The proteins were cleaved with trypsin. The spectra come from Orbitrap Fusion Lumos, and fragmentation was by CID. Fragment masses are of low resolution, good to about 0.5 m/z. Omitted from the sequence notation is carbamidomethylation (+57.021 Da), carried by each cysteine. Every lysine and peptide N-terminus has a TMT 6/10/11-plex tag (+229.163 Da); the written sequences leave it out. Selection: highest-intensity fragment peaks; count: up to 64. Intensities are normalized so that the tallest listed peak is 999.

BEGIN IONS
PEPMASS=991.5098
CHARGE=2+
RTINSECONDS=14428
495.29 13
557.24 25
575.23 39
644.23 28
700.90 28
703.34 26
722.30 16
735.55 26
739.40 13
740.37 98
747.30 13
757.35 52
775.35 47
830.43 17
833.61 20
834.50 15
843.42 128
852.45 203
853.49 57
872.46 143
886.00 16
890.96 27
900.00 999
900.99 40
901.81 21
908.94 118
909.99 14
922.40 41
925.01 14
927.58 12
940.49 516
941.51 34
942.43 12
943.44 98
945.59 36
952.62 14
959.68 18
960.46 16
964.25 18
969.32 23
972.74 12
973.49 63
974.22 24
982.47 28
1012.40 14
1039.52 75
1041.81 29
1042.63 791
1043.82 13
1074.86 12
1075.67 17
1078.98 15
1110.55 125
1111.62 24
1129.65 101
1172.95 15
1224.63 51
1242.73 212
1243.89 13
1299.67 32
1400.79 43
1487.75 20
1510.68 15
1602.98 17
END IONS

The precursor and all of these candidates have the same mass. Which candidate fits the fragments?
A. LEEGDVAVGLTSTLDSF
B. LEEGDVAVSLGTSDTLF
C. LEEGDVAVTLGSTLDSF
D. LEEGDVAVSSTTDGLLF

Option B: LEEGDVAVSLGTSDTLF.

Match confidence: 99%
Explained peaks: y4 495.29, y7 740.37, b6 872.46, y9-H2O 922.40, y9 940.49, y9 isotope 941.51, b7 943.44, precursor-H2O^2+ 982.47, y10 1039.52, b8 1042.63, b8 isotope 1043.82, y11 1110.55, b9 1129.65, b10-H2O 1224.63, b10 1242.73, b10 isotope 1243.89, b11 1299.67, b12 1400.79, b13 1487.75